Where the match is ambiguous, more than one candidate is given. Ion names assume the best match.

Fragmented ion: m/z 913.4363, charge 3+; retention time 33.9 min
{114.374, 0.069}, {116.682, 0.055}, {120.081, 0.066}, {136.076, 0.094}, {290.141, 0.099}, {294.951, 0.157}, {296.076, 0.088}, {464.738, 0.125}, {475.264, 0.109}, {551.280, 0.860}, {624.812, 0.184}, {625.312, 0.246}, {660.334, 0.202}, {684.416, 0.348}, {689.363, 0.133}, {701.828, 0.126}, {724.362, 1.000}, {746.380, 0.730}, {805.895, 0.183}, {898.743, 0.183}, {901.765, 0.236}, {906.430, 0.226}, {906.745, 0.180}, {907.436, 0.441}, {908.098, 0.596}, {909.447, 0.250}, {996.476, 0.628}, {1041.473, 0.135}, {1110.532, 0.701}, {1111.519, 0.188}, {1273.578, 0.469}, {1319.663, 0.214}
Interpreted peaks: 724.36: b13-H2O^2+ | 551.28: b10-H2O^2+ | 746.38: y8 | 1110.53: y11 | 996.48: y10 | 1273.58: y12 | 907.44: precursor-H2O^3+ | 909.45: y9 | 625.31: b11-NH3^2+ | 906.43: b16-H2O^2+ | 1319.66: b12-H2O | 660.33: b12-H2O^2+ | 624.81: b11-H2O^2+ | 805.90: b14-H2O^2+ | 689.36: y7 | 475.26: y5 | 136.08: immonium Y | 120.08: immonium F
Proposed peptides:
- [+42.0106]-NGLHRPVSTDFAQYNSYGDVSGGVR (90%)
PTMs: acetylation on the N-terminus
Formula: C118H176N36O40
Error: +1.0 ppm
Explained intensity: 72%
Organism: Homo sapiens
Precursor neutral mass: 2737.287 Da

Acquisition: Sample from Homo sapiens. Cleavage enzyme: trypsin. Peptides were fragmented with HCD.